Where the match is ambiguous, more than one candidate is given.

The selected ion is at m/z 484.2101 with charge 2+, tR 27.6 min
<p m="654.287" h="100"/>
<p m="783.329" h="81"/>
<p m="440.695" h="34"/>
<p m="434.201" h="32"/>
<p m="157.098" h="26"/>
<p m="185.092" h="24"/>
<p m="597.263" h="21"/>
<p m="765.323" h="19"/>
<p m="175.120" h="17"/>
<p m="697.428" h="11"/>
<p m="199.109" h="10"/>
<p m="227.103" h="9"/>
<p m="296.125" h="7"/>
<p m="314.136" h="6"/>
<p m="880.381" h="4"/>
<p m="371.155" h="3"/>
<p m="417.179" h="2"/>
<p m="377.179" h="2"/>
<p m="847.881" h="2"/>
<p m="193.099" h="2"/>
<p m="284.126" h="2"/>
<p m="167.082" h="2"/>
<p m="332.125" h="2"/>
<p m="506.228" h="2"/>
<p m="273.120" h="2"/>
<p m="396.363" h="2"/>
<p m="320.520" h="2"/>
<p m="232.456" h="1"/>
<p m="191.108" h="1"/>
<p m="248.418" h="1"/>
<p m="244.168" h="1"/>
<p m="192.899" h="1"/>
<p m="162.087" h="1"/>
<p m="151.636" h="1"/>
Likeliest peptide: SPEGYGSDR
Confidence: almost certain
Modifications: none; Molecular formula: C39H58N12O17; Mass error: +1.4 ppm; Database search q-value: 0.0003; Precursor neutral mass: 966.406 Da; Order not fixed by the main ion series: S7-D8
Explained peaks:
a2: 157.098
b2-H2O: 167.082
y1: 175.120
b2: 185.092
int(PE-CO): 199.109
int(PE): 227.103
y2-NH3: 273.120
int(PEG): 284.126
b3-H2O: 296.125
b3: 314.136
b4: 371.155
y3: 377.179
y4: 434.201
y8(2+): 440.695
y5: 597.263
y6: 654.287
y7-H2O: 765.323
y7: 783.329
y8: 880.381

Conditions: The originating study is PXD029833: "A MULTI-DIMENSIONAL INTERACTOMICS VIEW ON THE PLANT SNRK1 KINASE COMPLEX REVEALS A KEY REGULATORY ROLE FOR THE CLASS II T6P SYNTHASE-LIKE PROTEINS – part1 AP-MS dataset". Source organism: Arabidopsis thaliana. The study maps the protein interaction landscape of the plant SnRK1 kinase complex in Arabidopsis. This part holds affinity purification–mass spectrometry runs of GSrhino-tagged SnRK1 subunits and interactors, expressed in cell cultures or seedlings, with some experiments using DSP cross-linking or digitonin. Digestion enzyme: trypsin.